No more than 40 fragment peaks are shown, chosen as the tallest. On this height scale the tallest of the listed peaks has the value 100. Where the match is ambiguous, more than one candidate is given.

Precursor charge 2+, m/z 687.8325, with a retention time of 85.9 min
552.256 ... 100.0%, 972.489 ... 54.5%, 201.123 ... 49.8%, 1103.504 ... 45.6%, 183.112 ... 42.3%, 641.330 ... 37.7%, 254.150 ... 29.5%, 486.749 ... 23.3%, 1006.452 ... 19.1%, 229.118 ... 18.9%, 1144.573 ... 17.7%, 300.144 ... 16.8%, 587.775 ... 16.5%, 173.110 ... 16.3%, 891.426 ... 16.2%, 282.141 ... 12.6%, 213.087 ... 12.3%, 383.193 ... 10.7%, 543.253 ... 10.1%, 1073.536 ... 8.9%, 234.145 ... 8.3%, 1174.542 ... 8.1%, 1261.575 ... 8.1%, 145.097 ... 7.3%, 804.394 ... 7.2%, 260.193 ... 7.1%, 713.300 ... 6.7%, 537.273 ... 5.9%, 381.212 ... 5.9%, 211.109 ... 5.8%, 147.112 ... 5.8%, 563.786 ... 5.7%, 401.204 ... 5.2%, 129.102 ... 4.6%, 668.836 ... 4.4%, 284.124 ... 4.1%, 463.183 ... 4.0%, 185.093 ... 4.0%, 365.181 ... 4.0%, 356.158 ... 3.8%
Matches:
* LSAPDSYPYFSK (confidence 0.99)
PTMs: none
Monoisotopic mass: 1373.6503 Da
Error: +0.1 ppm
Intensity explained: 65%
Measured neutral mass: 1373.650 Da
Cleavage: one end was not made by the enzyme
Residues the ladder does not order: P8-Y9
Peak assignments:
129.102  y1-H2O
147.112  y1
183.112  b2-H2O
185.093  internal PD-CO
201.123  b2
213.087  internal PD
234.145  y2
254.150  b3-H2O
284.124  internal APD
381.212  y3
463.183  internal PDSY
543.253  y9-H2O++
552.256  y9++
587.775  y10++
641.330  y5
804.394  y6
891.426  y7
1006.452  y8
1103.504  y9
1174.542  y10
1261.575  y11

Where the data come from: Sample: Heligmosomoides polygyrus bakeri. Experimental condition: material: excretory-secretory products; time: L4 stage (6 days post infection). Proteins were proteolysed with trypsin. Run on LTQ Orbitrap Elite.